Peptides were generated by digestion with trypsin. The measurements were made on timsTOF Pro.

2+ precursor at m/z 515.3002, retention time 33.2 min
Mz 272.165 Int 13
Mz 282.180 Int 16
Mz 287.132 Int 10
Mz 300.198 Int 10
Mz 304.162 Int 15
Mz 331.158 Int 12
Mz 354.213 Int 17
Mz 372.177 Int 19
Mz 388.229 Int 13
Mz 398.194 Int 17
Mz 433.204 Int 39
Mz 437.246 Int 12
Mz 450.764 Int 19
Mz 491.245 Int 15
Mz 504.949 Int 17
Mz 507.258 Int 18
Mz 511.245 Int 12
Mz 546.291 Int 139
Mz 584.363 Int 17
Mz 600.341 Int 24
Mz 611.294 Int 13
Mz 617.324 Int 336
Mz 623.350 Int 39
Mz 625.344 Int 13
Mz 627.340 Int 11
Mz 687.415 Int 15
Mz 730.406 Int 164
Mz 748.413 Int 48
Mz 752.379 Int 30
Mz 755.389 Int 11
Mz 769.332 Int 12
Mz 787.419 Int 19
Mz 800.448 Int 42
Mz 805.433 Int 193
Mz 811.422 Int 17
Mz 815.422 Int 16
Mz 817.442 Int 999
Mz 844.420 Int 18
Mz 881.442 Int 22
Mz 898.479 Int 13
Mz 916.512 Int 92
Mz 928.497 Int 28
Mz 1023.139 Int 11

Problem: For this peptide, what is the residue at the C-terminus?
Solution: Residue: arginine (R).

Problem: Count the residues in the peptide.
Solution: The peptide is 9 residues long.

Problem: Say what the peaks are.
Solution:
ion	m/z
y2	304.162
y3	433.204
y4	546.291
y5	617.324
y6	730.406
y7	817.442
y8	916.512
y2-NH3	287.132
b3-H2O	282.180
internal-LEE	372.177

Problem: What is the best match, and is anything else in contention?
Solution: LVSLALEER
Est. probability: 99%